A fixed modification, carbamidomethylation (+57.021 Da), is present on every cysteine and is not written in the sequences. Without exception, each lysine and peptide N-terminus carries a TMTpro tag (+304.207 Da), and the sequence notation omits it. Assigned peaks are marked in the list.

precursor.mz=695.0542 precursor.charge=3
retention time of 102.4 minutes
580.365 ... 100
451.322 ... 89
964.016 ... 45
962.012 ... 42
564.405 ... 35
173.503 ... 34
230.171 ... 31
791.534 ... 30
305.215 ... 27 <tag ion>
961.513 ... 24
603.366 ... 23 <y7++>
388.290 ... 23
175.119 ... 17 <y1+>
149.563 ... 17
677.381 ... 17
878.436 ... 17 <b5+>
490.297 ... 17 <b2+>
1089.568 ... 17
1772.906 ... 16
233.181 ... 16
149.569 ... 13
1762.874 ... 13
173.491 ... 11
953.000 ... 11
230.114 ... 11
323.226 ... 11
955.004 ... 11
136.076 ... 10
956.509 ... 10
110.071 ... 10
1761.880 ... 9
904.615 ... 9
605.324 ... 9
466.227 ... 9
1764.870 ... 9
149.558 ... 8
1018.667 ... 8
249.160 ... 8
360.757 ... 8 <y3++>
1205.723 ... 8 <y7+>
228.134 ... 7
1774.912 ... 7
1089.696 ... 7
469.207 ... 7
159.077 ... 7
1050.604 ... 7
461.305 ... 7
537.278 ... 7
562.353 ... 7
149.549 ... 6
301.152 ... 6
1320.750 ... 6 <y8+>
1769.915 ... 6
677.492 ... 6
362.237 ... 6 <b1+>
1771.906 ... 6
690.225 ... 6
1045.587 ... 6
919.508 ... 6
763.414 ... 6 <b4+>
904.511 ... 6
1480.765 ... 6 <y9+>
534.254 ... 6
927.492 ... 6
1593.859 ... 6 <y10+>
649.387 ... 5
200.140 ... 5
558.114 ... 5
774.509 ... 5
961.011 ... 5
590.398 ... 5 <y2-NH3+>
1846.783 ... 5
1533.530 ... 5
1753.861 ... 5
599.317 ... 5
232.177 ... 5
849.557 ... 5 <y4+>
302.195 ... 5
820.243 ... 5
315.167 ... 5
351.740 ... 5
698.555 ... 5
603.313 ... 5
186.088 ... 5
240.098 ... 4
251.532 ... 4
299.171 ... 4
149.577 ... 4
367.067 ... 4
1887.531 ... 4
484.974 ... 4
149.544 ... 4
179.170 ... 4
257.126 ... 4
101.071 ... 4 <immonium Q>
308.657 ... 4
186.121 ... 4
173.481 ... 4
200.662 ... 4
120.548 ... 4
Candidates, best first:
#1 GQLCDLNEELKR (confidence 0.90)
Modified residues: only the fixed ones
Precursor mass error: +0.9 ppm
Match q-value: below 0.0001

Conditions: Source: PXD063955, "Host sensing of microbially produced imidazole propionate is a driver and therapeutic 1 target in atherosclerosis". Sample: Mus musculus. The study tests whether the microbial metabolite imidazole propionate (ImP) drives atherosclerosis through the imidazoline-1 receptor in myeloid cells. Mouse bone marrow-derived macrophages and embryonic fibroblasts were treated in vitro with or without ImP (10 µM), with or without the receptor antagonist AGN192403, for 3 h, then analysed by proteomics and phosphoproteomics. The peptides result from digestion with trypsin. Fragmentation by HCD; spectra measured on Orbitrap Fusion.